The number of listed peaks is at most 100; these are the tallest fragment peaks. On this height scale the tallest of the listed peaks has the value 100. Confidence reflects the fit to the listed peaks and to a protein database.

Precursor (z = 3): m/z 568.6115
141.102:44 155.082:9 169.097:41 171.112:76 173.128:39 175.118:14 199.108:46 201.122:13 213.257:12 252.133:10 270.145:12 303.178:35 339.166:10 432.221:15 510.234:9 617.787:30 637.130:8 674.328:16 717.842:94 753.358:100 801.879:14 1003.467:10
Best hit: TPASLSSELDRDEQR
Conf.: 99%
Alternative assignments: none
Mods: none
Theoretical neutral mass: 1702.8122 Da
Share of listed intensity explained: 93%
Cleavages seen: 8 of 14
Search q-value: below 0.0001
Neutral mass: 1702.813 Da
Stretches of unproven order: S6-D12
Annotation: 141.102 (PA-CO internal) | 169.097 (PA internal) | 171.112 (a_2) | 173.128 (SL-CO internal) | 175.118 (y_1) | 199.108 (b_2) | 201.122 (SL internal) | 252.133 (b_3-H2O) | 270.145 (b_3) | 303.178 (y_2) | 339.166 (b_4-H2O) | 432.221 (y_3) | 617.787 (y_10++) | 674.328 (y_11++) | 717.842 (y_12++) | 753.358 (y_13++) | 801.879 (y_14++)

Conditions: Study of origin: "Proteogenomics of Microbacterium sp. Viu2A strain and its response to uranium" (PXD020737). The sample was sourced from Microbacterium sp. Sample conditions: strain: Viu2A. Proteolytic enzyme: trypsin. Measured on Q Exactive HF.